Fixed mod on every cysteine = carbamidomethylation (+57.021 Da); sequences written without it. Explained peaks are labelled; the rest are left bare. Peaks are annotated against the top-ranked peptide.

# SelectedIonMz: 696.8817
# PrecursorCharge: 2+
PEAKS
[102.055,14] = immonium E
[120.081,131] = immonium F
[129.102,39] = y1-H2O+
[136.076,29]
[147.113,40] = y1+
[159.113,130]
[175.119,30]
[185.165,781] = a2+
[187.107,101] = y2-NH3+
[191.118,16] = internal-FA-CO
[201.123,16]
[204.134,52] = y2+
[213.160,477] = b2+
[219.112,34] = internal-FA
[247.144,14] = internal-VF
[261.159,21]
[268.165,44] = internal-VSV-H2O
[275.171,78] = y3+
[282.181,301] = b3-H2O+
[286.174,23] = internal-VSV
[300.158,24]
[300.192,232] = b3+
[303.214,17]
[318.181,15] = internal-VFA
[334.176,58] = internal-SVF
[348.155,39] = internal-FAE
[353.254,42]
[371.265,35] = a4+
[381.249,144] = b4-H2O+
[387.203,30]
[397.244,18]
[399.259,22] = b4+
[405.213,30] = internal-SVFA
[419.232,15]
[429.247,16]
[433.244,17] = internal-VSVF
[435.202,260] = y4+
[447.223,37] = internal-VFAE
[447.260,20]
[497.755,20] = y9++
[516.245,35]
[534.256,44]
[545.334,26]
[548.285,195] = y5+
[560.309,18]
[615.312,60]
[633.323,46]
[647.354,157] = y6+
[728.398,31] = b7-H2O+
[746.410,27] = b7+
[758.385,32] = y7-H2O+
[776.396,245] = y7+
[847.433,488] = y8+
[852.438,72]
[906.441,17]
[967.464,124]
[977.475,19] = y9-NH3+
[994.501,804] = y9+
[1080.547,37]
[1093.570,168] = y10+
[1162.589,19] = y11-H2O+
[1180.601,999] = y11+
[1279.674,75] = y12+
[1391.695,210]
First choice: IVSVFAEVLCAGK
Posterior probability: 0.99
Molecular formula: C63H105N15O18S; Calculated monoisotopic mass: 1391.7483 Da; Mass error: +0.4 ppm; Share of listed intensity explained: 85%; Order not shown by the fragments: none

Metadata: The origin of the sample is Nicotiana benthamiana. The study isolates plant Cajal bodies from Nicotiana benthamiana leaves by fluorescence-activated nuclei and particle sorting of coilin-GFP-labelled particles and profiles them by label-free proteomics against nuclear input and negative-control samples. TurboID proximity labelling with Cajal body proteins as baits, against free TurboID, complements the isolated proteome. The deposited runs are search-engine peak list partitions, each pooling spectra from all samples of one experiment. Experimental condition: material: leaf nuclear fractions and isolated Cajal bodies; extract: fluorescence-activated sorted nuclei and particles, crosslink reversed; method: label-free, Orbitrap Exploris 480, top20 HCD; pooled peak list. Proteolysis: trypsin. Multiply charged fragments may be listed at their singly charged m/z, since the data were charge-deconvoluted.